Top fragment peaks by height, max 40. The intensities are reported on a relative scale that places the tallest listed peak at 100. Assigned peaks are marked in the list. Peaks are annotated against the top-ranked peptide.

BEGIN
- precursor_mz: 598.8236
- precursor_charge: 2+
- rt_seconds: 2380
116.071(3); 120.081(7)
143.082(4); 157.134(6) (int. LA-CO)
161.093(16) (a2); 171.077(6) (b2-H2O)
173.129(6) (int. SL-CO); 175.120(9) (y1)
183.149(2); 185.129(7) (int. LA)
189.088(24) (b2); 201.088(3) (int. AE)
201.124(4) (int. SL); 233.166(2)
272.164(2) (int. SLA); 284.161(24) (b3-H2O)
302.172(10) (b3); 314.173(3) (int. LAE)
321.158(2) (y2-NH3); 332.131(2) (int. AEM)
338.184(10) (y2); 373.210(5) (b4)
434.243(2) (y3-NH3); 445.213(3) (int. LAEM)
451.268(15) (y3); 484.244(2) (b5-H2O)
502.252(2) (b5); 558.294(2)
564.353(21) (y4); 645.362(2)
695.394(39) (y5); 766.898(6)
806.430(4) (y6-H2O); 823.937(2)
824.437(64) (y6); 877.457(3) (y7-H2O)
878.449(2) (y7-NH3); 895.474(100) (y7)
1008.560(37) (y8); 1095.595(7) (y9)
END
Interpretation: TSLAEMLLYR
ID confidence: 99%
Formula: C53H89N13O16S
Precursor mass error: +4.6 ppm
Matched intensity: 93%
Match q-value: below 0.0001
Source protein: Elongation factor G (DVU_0881, Q72DP8)
Species: Nitratidesulfovibrio vulgaris

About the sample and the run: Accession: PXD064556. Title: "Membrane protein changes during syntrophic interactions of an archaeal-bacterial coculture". Organisms in this study: Nitratidesulfovibrio vulgaris str. Hildenborough and Methanococcus maripaludis S2. The sample: material: whole cells; medium: CCMA medium, anaerobic, 37 °C; time: stationary phase. Proteolysis: trypsin. Mass spectrometer: Orbitrap Exploris 480. Fragmentation method: HCD.